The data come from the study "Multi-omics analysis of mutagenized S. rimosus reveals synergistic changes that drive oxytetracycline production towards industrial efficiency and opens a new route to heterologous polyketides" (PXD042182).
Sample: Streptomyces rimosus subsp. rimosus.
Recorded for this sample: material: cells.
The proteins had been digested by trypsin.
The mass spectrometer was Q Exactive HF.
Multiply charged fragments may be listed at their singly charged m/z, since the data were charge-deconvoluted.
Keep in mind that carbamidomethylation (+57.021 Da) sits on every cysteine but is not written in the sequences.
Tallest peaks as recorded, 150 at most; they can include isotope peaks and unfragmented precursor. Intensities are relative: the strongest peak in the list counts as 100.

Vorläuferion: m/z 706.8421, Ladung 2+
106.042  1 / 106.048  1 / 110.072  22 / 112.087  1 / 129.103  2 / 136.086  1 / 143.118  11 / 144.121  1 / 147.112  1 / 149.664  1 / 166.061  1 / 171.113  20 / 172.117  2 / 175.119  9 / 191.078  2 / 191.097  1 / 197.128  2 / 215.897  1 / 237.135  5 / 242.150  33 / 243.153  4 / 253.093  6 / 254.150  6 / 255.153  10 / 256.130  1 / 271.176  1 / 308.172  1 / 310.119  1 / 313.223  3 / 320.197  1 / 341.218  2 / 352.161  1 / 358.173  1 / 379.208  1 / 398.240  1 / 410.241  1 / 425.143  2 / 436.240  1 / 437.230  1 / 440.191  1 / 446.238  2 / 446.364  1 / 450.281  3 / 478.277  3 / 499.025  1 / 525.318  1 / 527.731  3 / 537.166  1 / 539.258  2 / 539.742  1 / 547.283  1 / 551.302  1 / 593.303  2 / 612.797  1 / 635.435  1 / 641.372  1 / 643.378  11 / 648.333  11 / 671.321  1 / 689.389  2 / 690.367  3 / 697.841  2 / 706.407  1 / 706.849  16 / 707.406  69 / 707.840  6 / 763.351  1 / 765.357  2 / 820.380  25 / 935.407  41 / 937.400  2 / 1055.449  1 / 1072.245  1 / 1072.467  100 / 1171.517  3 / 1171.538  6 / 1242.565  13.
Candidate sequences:
1) AVAVHDGDTTAAER | high, 99%
Formula: C57H93N19O23
Monoisotopic mass: 1411.6692 Da
Mass error: +0.3 ppm
Explained intensity: 68%
Backbone bonds with an ion: 11 of 13
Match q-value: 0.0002
Protein: Secreted protein (SRIMR7_28545, A0ABY3Z9G1)
Protein positions: 46-59
Protein's organism: Streptomyces rimosus
Explained peaks:
- 175.119: y1 +R
- 446.238: y4 +AAE
- 547.283: y5 +T
- 648.333: y6 +T
- 763.351: y7 +D
- 820.380: y8 +G
- 935.407: y9 +D
- 1072.467: y10 +H
- 1171.538: y11 +V
- 1242.565: y12 +A
- 671.321: y13²⁺ +V
- 171.113: b2 +AV
- 242.150: b3 +A
- 341.218: b4 +V
- 478.277: b5 +H
- 593.303: b6 +D
- 765.357: b8 +GD
- 358.173: y3-NH3
- 1055.449: y10-NH3
- 527.731: y10-H2O²⁺
- 143.118: a2
- 313.223: a4
- 450.281: a5
- 697.841: prec-H2O²⁺
- 237.135: internal-VH
- 253.093: internal-HD
- 308.172: internal-AVH
- 352.161: internal-VHD
- 425.143: internal-HDGD
- 110.072: imm(H)
- 112.087: imm(R-NH3)
- 144.121: a2 13C
- 172.117: b2 13C
- 243.153: b3 13C